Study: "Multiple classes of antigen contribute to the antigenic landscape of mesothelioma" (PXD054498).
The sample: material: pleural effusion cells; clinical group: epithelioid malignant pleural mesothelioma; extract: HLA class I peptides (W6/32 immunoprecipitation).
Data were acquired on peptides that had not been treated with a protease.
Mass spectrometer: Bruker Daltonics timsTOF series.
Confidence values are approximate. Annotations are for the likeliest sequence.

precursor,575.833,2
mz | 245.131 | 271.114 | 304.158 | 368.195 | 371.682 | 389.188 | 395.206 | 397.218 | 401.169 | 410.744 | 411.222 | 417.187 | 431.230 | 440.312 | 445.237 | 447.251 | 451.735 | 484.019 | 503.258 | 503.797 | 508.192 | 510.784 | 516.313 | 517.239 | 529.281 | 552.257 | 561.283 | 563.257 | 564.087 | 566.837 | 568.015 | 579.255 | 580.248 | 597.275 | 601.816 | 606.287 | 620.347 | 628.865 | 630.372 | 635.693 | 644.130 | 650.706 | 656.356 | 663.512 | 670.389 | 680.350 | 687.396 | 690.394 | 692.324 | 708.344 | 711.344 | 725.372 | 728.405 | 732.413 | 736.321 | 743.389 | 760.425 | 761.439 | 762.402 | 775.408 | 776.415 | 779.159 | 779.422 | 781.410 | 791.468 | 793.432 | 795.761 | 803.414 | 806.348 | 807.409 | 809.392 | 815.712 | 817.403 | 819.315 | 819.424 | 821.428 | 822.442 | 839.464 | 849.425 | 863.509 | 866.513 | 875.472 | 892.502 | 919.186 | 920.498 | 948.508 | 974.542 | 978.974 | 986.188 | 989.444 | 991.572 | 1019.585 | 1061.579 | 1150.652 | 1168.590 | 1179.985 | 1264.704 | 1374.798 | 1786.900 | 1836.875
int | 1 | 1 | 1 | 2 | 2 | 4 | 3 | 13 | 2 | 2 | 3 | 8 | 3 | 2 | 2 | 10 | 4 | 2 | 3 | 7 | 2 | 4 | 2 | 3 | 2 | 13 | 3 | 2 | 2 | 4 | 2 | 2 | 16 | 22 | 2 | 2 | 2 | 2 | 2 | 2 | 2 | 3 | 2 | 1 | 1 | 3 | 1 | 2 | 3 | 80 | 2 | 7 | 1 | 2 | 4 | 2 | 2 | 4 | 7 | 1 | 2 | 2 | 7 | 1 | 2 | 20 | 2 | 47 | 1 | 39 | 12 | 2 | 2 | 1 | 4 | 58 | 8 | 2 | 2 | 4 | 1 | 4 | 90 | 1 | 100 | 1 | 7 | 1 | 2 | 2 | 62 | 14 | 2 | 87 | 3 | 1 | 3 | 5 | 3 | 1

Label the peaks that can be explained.
b2-NH3 at 271.114 | a3 at 389.188 | b6++ at 411.222 | b3 at 417.187 | b7-H2O++ at 451.735 | a4 at 552.257 | parent-H2O++ at 566.837 | b4 at 580.248 | a5 at 680.350 | b5 at 708.344 | a6 at 793.432 | b6-H2O at 803.414 | b6 at 821.428 | b6 13C at 822.442 | y7 at 863.509 | a7 at 892.502 | b7 at 920.498 | a8 at 991.572 | b8 at 1019.585 | parent at 1150.652

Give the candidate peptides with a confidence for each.
#1 MREYKLVVL | very high

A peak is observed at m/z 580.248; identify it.
Peak m/z 580.248 -> b4: the first 4 residues (MREY), charge 1+.

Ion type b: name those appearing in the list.
b3, b4, b5, b6, b7 and b8.

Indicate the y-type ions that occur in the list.
y7.

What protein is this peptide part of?
Ras-related protein Rap-1A (RAP1A, P62834), residues 1 to 9 (other genes whose proteins hold it: 2).